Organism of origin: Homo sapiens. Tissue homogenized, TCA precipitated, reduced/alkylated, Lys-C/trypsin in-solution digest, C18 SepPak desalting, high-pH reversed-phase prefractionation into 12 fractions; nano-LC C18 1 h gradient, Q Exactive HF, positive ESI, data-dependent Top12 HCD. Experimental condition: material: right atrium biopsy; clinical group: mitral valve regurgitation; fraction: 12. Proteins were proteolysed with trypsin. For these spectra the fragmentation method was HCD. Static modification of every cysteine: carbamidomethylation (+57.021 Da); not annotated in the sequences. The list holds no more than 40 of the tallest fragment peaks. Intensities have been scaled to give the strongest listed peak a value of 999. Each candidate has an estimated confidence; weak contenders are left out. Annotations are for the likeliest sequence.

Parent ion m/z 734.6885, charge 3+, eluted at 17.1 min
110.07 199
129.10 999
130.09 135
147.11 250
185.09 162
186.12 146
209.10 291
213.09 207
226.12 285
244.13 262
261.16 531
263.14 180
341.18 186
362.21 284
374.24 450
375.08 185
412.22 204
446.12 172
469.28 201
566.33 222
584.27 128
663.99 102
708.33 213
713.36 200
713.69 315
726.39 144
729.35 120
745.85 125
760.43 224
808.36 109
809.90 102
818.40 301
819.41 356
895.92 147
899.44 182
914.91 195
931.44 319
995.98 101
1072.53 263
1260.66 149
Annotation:
mz,ion
147.11,y1
261.16,y2
374.24,y3
745.85,y12^2
809.90,y13^2
895.92,y15^2
931.44,y16^2
663.99,y17^3
213.09,b2
341.18,b3
412.22,b4
584.27,b6
914.91,b16^2
129.10,y1-18
130.09,y1-17
244.13,y2-17
899.44,y16-64^2
226.12,b5-18^2
185.09,a2
713.36,precursor-64^3
110.07,imm. H
713.69,precursor-64^3 isotope
Top hit: PDKAGDKPHM(+15.99)QTYEVDLNK (prob. 85%)
Elemental formula: C94H148N26O33S; Monoisotopic mass: 2201.0423 Da; Error: +0.6 ppm; Intensity explained: 61%; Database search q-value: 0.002; Source protein: Succinate dehydrogenase [ubiquinone] iron-sulfur subunit, mitochondrial (SDHB, P21912); Location: 49-67; Taxon: Homo sapiens; Termini: one end was not made by the enzyme; Order taken from the database: P1-D2, G5-D6, P8-D16